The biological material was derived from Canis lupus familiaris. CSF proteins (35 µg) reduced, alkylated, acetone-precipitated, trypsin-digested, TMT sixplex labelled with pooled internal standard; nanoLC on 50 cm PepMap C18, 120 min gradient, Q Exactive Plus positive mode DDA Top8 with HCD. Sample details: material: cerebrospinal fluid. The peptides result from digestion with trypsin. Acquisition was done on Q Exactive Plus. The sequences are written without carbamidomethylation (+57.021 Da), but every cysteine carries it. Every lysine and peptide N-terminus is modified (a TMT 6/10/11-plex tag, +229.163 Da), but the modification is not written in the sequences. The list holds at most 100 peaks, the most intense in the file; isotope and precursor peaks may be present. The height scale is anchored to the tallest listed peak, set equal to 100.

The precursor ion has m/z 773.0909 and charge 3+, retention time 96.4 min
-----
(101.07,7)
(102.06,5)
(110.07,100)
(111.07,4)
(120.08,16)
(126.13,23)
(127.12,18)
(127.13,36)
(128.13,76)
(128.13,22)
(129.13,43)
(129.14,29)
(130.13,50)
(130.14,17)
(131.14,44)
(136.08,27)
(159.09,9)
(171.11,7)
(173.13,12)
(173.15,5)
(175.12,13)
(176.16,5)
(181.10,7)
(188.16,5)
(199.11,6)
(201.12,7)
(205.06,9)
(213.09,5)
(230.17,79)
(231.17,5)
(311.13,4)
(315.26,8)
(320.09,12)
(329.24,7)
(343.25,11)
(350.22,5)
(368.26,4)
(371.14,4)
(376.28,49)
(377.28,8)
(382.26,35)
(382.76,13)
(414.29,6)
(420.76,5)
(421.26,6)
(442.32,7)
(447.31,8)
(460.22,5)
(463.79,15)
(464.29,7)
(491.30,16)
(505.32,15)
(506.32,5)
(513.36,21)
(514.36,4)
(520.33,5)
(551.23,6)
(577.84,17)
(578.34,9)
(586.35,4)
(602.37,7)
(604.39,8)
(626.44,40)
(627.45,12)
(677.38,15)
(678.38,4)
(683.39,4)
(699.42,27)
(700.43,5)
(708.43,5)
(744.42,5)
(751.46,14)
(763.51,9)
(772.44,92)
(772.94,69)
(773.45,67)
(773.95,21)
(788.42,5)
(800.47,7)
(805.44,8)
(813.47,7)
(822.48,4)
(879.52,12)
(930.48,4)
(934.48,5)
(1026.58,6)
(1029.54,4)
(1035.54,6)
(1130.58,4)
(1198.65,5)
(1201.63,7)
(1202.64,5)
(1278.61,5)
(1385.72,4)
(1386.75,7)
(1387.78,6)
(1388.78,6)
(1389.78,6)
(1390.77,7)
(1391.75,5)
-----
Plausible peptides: {"VIALHYLDQTEQWDK": "high"}
Molecular formula: C101[13C]8H167N23[15N]2O30; Theoretical neutral mass: 2316.2520 Da; Cleavages seen: 14 of 14; Protein match: Complement C3 (C3, A0A8C0NYP3); Location: 1072-1086; Taxon: Canis lupus; Specificity: one end was not made by the enzyme
Peak annotations: 376.28 (y1) | 491.30 (y2) | 677.38 (y3) | 805.44 (y4) | 934.48 (y5) | 1035.54 (y6) | 1278.61 (y8) | 329.24 (b1) | 442.32 (b2) | 513.36 (b3) | 626.44 (b4) | 763.51 (b5) | 382.26 (b5^2) | 463.79 (b6^2) | 520.33 (b7^2) | 577.84 (b8^2) | 788.42 (y4-NH3) | 683.39 (b10-H2O^2) | 101.07 (Q immonium) | 102.06 (E immonium) | 110.07 (H immonium) | 136.08 (Y immonium) | 159.09 (W immonium) | 230.17 (intact tag) | 126.13 (reporter ion) | 127.12 (reporter ion) | 127.13 (reporter ion) | 128.13 (reporter ion) | 128.13 (reporter ion) | 129.13 (reporter ion) | 129.14 (reporter ion) | 130.13 (reporter ion) | 130.14 (reporter ion) | 131.14 (reporter ion) | 111.07 (H immonium+i) | 231.17 (intact tag+i) | 377.28 (y1+i) | 382.76 (b5^2+i) | 464.29 (b6^2+i) | 514.36 (b3+i) | 578.34 (b8^2+i) | 627.45 (b4+i) | 678.38 (y3+i)